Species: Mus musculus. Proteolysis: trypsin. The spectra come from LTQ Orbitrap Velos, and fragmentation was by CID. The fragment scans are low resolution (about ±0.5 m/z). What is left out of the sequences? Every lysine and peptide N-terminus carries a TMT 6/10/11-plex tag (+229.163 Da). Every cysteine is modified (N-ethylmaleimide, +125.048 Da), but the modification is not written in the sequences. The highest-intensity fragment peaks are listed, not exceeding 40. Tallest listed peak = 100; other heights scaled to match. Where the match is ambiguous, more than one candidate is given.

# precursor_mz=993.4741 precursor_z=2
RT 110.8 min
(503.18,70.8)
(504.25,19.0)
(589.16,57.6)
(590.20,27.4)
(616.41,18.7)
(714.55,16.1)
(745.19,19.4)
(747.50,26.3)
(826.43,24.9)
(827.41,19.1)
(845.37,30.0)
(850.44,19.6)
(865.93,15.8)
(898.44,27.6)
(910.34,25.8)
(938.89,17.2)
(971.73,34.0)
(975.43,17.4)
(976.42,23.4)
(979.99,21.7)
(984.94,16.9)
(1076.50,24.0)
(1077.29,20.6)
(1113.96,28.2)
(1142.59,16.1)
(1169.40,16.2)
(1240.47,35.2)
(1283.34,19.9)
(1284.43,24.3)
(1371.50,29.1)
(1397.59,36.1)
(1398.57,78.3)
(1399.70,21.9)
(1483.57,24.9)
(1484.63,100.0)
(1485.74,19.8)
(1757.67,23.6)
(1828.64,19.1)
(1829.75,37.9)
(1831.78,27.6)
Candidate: GTDIMYTGTLDCWR (confidence 99%)
Chemical formula: C84[13C]4H133N20[15N]O27S2; Monoisotopic mass: 1984.9226 Da; Precursor mass error: +5.6 ppm; Bond coverage: 8 of 13; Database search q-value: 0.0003; Source protein: ADP/ATP translocase 2 (Slc25a5, P51881); Residues: 246-259; Organism: Mus musculus; Precursor neutral mass: 1984.934 Da
Fragment matches:
* 503.18 = b3
* 589.16 = y3
* 1397.59 = b11
* 590.20 = y3 isotope
* 747.50 = b5
* 910.34 = b6
* 1483.57 = y11
* 1076.50 = y8
* 850.44 = y13++
* 504.25 = b3 isotope
* 616.41 = b4
* 975.43 = y7
* 1169.40 = b9